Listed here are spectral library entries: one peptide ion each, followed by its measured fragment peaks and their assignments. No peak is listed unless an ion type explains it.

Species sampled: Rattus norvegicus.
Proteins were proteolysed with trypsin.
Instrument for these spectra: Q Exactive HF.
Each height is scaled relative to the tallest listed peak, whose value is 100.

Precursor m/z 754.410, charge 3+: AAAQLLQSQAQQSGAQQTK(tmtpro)
115.086  8 [a2]; 143.081  15 [b2]; 145.061  3 [int. SG]; 198.087  5 [int. QS-H2O]; 200.103  33 [int. AQ]; 214.118  9 [b3]; 216.098  18 [int. QS]; 242.150  9 [int. QL]; 257.124  12 [int. QQ]; 271.140  10 [int. AAQ]
287.135  6 [int. SQA]; 305.214  5 [whole tag]; 313.185  11 [int. AQL]; 326.145  5 [int. QSQ-H2O]; 328.161  8 [int. QAQ]; 342.177  22 [b4]; 344.156  11 [int. QSQ]; 355.232  7 [int. QLL]; 384.224  11 [int. AAQL]; 395.740  12 [y4-H2O²⁺]
415.193  10 [int. QSQA]; 427.266  10 [a5]; 438.233  9 [b5-NH3]; 451.319  68 [y1]; 455.261  29 [b5]; 534.356  4 [y2-H2O]; 540.350  5 [a6]; 551.319  3 [b6-NH3]; 552.367  100 [y2]; 568.345  20 [b6]
662.416  18 [y3-H2O]; 663.399  21 [y3-NH3]; 680.426  55 [y3]; 696.403  12 [b7]; 765.424  3 [b8-H2O]; 783.435  6 [b8]; 790.473  6 [y4-H2O]; 791.457  28 [y4-NH3]; 808.484  25 [y4]; 879.522  9 [y5]
911.494  6 [b9]; 918.531  3 [y6-H2O]; 919.516  7 [y6-NH3]; 936.542  23 [y6]; 965.507  3 [b10-NH3]; 982.531  10 [b10]; 1005.564  5 [y7-H2O]; 1006.550  9 [y7-NH3]; 1023.575  25 [y7]; 1110.594  4 [b11]
1133.623  7 [y8-H2O]; 1134.609  6 [y8-NH3]; 1151.634  9 [y8]; 1261.679  6 [y9-H2O]; 1262.667  3 [y9-NH3]; 1279.691  4 [y9]; 1350.725  24 [y10]; 1675.869  3 [y13-H2O]
Probability correct: 99%

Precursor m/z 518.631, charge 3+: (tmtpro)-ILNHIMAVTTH
110.071  100 [H immonium]; 156.077  47 [y1]; 175.090  1 [int. MA-CO]; 203.085  3 [int. MA]; 217.137  1 [int. IM-CO]; 223.155  2 [int. HI-CO]; 224.114  1 [int. NH-CO]; 239.114  5 [y2-H2O]; 245.132  2 [int. IM]; 251.150  1 [int. HI]
252.109  2 [int. NH]; 257.124  12 [y2]; 302.153  2 [int. MAV]; 305.214  3 [whole tag]; 316.169  2 [int. IMA]; 358.172  8 [y3]; 365.193  1 [int. LNH]; 390.304  5 [a1]; 418.298  14 [b1]; 457.240  3 [y4]
528.277  3 [y5]; 531.382  13 [b2]; 617.430  5 [a3]; 645.425  71 [b3]; 659.318  8 [y6]; 754.489  12 [a4]; 765.457  11 [b4-NH3]; 772.401  3 [y7]; 782.484  40 [b4]; 867.573  2 [a5]
878.542  2 [b5-NH3]; 895.568  11 [b5]; 1009.581  2 [b6-NH3]; 1026.608  7 [b6]; 1080.618  1 [b7-NH3]; 1097.645  5 [b7]
Probability correct: 99%

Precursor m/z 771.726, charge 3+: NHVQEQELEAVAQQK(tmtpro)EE
110.071  2 [H immonium]; 143.118  5 [int. AV-CO]; 148.060  3 [y1]; 171.113  4 [int. AV]; 183.076  3 [int. EA-H2O]; 200.103  7 [int. AQ]; 201.087  3 [int. EA]; 215.139  2 [int. EL-CO]; 225.123  2 [int. EL-H2O]; 235.082  3 [b2-NH3]
240.098  5 [int. QE-H2O]; 243.134  9 [int. EL]; 252.109  11 [b2]; 257.124  3 [int. QQ]; 258.108  3 [int. QE]; 259.092  7 [y2-H2O]; 299.170  2 [int. VAQ]; 300.155  2 [int. EAV]; 305.214  11 [whole tag]; 314.171  3 [int. LEA]
328.161  2 [int. AQQ]; 351.177  11 [b3]; 354.165  2 [int. ELE-H2O]; 372.176  1 [int. ELE]; 462.209  2 [b4-NH3]; 479.236  11 [b4]; 480.730  2 [b8-H2O²⁺]; 544.341  3 [int. K(tmtpro)E-H2O]; 545.251  2 [b9-H2O²⁺]; 561.368  6 [int. QK(tmtpro)]
562.351  6 [int. K(tmtpro)E]; 591.250  2 [b5-NH3]; 608.278  13 [b5]; 672.400  5 [int. QK(tmtpro)E-H2O]; 689.427  3 [int. QQK(tmtpro)]; 690.410  4 [int. QK(tmtpro)E]; 691.393  2 [y3-H2O]; 709.405  37 [y3]; 719.309  2 [b6-NH3]; 736.337  23 [b6]
760.463  7 [int. AQQK(tmtpro)]; 818.469  3 [int. QQK(tmtpro)E]; 819.452  8 [y4-H2O]; 820.437  10 [y4-NH3]; 837.386  5 [a7]; 837.462  21 [y4]; 847.369  2 [b7-H2O]; 848.353  10 [b7-NH3]; 865.379  100 [b7]; 947.510  9 [y5-H2O]
948.496  11 [y5-NH3]; 950.468  5 [a8]; 960.453  2 [b8-H2O]; 961.436  7 [b8-NH3]; 965.522  15 [y5]; 978.463  45 [b8]; 1018.549  2 [y6-H2O]; 1019.533  3 [y6-NH3]; 1036.559  23 [y6]; 1089.497  2 [b9-H2O]
1090.480  8 [b9-NH3]; 1107.506  53 [b9]; 1135.628  4 [y7]; 1150.549  3 [a10]; 1160.533  2 [b10-H2O]; 1161.518  6 [b10-NH3]; 1178.543  54 [b10]; 1206.664  2 [y8]; 1249.616  2 [a11]; 1277.612  10 [b11]
1348.650  4 [b12]
Probability correct: 99%

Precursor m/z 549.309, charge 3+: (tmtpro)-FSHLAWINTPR
110.071  100 [H immonium]; 120.081  18 [F immonium]; 158.092  2 [y1-NH3]; 159.092  19 [W immonium]; 175.119  8 [y1]; 223.155  4 [int. HL-CO]; 251.150  3 [int. HL]; 255.145  11 [y2-NH3]; 258.124  4 [int. AW]; 272.173  7 [y2]
305.214  13 [whole tag]; 424.288  3 [a1]; 452.283  13 [b1]; 469.255  4 [y4-H2O]; 487.262  13 [y4]; 511.320  4 [a2]; 521.304  11 [b2-H2O]; 539.315  51 [b2]; 600.347  21 [y5]; 648.379  41 [a3]
658.363  12 [b3-H2O]; 676.374  62 [b3]; 761.464  5 [a4]; 786.426  39 [y6]; 789.457  12 [b4]; 857.463  60 [y7]; 860.495  12 [b5]; 970.547  18 [y8]; 1107.605  3 [y9]; 1194.639  3 [y10]
Probability correct: 99%

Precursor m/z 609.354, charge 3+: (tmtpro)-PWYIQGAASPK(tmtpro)
136.076  2 [Y immonium]; 159.092  15 [W immonium]; 186.087  3 [int. QG]; 242.150  3 [int. IQ]; 257.125  5 [int. QGA]; 299.170  2 [int. IQG]; 305.214  9 [whole tag]; 451.320  28 [y1]; 548.373  100 [y2]; 617.395  3 [y3-H2O]
635.405  31 [y3]; 688.431  3 [y4-H2O]; 706.443  21 [y4]; 723.417  5 [a3]; 751.410  86 [b3]; 777.479  8 [y5]; 816.491  2 [y6-H2O]; 834.501  35 [y6]; 836.499  11 [a4]; 864.495  15 [b4]
944.548  3 [y7-H2O]; 945.534  10 [y7-NH3]; 962.559  9 [y7]; 992.554  2 [b5]; 1075.650  2 [y8]; 1092.617  7 [a7]; 1120.620  2 [b7]; 1163.654  2 [a8]; 1191.651  3 [b8]
Probability correct: 99%